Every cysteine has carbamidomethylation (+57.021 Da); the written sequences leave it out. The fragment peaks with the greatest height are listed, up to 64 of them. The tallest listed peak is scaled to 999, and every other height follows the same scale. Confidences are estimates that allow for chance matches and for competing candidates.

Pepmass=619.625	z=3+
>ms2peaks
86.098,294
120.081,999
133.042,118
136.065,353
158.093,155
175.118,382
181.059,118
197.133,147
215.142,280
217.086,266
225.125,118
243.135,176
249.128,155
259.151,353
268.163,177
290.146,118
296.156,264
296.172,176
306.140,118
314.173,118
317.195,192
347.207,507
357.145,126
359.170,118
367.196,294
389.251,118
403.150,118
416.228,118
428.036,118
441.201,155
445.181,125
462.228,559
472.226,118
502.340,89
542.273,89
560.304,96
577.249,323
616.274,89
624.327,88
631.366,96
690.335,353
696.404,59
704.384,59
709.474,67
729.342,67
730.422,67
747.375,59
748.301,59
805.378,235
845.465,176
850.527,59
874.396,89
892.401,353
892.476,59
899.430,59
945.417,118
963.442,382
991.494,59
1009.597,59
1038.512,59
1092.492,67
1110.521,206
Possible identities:
- ELAAFSQFASDLDDATR	very high, 99%
Modified residues: none | Share of listed intensity explained: 58% | Protein: ATP synthase subunit alpha (atpA, P0ABB2) | Position in protein: 402-418 | Taxon: Escherichia coli | Stretches of unproven order: E1-L2, A4-Q7, A15-T16
Peak annotations: 175.118 is y1; 347.207 is y3; 462.228 is y4; 577.249 is y5; 690.335 is y6; 805.378 is y7; 892.401 is y8; 963.442 is y9; 1110.521 is y10; 243.135 is b2; 314.173 is b3; 747.375 is b7; 158.093 is y1-NH3; 874.396 is y8-H2O; 945.417 is y9-H2O; 1092.492 is y10-H2O; 225.125 is b2-H2O; 296.156 is b3-H2O; 367.196 is b4-H2O; 729.342 is b7-H2O; 215.142 is a2; 403.150 is internal-DDAT; 86.098 is Imm-L/I; 120.081 is Imm-F

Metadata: organism=Escherichia coli. Sample details: extract: phosphopeptide enrichment. Protease used: trypsin. Instrument = TripleTOF 5600.